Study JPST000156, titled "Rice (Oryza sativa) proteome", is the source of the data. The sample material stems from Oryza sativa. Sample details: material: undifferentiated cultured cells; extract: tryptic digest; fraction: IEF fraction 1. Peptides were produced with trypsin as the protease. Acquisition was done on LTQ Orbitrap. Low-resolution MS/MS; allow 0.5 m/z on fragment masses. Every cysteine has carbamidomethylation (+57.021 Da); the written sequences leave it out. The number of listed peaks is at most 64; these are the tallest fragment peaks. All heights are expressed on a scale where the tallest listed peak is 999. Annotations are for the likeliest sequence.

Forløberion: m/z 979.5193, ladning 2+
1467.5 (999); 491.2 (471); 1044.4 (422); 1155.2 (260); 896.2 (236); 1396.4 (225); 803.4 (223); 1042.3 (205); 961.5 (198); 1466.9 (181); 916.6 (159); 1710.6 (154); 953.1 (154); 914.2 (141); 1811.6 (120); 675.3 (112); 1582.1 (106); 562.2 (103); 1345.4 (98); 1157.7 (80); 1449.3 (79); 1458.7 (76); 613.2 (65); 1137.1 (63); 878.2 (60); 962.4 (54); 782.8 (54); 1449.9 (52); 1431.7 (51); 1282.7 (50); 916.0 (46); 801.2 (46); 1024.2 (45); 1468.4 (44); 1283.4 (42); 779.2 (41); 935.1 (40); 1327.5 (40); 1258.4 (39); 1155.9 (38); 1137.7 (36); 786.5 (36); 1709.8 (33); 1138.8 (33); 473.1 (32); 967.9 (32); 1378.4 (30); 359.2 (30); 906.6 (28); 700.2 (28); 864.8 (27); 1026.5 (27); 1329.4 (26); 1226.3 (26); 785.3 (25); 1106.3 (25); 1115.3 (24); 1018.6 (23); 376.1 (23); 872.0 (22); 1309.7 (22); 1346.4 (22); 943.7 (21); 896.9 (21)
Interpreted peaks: 376.1 is y3, 491.2 is y4, 562.2 is y5, 675.3 is y6, 803.4 is y7, 916.6 is y8, 1044.4 is y10, 1157.7 is y11, 1258.4 is y12, 1345.4 is y13, 1458.7 is y14, 779.2 is y15^2, 613.2 is b6, 700.2 is b7, 801.2 is b8, 914.2 is b9, 1042.3 is b11, 1155.2 is b12, 1283.4 is b13, 1396.4 is b14, 1467.5 is b15, 1710.6 is b17, 1811.6 is b18, 359.2 is y3-17, 473.1 is y4-18, 785.3 is y7-18, 1026.5 is y10-18, 1327.5 is y13-18, 896.2 is b9-18, 953.1 is b10-18, 1346.4 is y13 isotope, 1468.4 is b15 isotope
First choice: DADVVISTLGALQIADQTK
Confidence: 99%
Could also be: none found
PTMs: none
Chemical formula: C84H144N22O31
Precursor error: -6.5 ppm
Order not shown by the fragments: D1-V4, G10-A11